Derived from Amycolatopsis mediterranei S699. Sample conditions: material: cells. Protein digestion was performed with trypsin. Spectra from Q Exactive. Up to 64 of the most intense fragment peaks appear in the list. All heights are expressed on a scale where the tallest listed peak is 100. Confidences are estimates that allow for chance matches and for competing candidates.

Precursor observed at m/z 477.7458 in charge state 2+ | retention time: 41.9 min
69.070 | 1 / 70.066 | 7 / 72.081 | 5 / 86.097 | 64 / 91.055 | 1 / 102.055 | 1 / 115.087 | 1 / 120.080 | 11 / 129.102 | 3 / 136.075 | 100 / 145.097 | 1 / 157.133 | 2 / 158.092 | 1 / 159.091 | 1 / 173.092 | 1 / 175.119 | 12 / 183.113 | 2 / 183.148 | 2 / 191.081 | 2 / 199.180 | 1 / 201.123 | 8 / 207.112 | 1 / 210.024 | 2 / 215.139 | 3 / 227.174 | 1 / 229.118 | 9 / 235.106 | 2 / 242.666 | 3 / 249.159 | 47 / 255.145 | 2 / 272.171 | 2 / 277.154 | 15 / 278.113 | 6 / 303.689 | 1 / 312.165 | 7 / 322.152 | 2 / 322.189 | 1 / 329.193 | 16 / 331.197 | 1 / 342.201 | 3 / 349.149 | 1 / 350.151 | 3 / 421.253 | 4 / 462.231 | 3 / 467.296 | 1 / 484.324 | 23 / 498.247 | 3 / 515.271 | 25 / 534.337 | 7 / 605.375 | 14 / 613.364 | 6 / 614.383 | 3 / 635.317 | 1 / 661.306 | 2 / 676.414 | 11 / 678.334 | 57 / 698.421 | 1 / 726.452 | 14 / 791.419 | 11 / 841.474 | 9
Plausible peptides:
- YLYWGPR: firm, 99%
Modified residues: none | Precursor mass error: +1.2 ppm | Intensity explained: 69% | Bonds covered: 6 of 6 | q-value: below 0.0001 | Measured neutral mass: 953.477 Da | Order not fixed by the main ion series: none
Marked peaks: 175.119 (y1) | 272.171 (y2) | 329.193 (y3) | 515.271 (y4) | 678.334 (y5) | 791.419 (y6) | 277.154 (b2) | 158.092 (y1-NH3) | 255.145 (y2-NH3) | 312.165 (y3-NH3) | 498.247 (y4-NH3) | 661.306 (y5-NH3) | 249.159 (a2) | 322.152 (internal YW-CO) | 350.151 (internal YW) | 70.066 (immonium P) | 86.097 (immonium L/I) | 136.075 (immonium Y) | 159.091 (immonium W)
Probable second peptide in the scan: GGYAAIVFR, charge 2, m/z 477.26; its peaks: 278.113 (b3) | 322.189 (y2) | 349.149 (b4) | 421.253 (y3) | 534.337 (y4) | 605.375 (y5) | 676.414 (y6)